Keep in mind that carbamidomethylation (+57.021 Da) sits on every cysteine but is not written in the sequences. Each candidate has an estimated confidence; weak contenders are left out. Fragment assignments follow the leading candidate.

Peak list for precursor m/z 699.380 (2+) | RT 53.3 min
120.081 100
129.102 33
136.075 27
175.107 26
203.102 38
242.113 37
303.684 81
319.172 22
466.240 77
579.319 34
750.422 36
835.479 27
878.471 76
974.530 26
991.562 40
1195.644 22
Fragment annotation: 319.172 = y3 +GSR, 466.240 = y4 +F, 579.319 = y5 +I, 750.422 = y6 +K(carb), 878.471 = y7 +Q, 991.562 = y8 +L, 1195.644 = y10 +GF, 203.102 = b2 +TT, 974.530 = y8-NH3, 242.113 = b3-H2O, 175.107 = a2, 120.081 = immonium F
Match: TTGFLQK(carb)IFGSR (confidence 90%)
Mods: carbamylation on K7
Monoisotopic mass: 1396.7463 Da
Backbone bonds with an ion: 7 of 11
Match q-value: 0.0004
Observed mass: 1396.745 Da
Residues whose order the peaks leave open: G3-F4, G10-R12

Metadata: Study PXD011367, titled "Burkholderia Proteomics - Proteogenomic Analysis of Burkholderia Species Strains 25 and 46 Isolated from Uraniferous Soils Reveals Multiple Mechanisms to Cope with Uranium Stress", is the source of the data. Taxonomy: Burkholderia sp. H5.7(2011). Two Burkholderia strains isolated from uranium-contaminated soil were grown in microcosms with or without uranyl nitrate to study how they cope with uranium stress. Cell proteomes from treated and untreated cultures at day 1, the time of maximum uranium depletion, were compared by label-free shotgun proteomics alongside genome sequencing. Proteins were digested with trypsin. The instrument used was Q Exactive.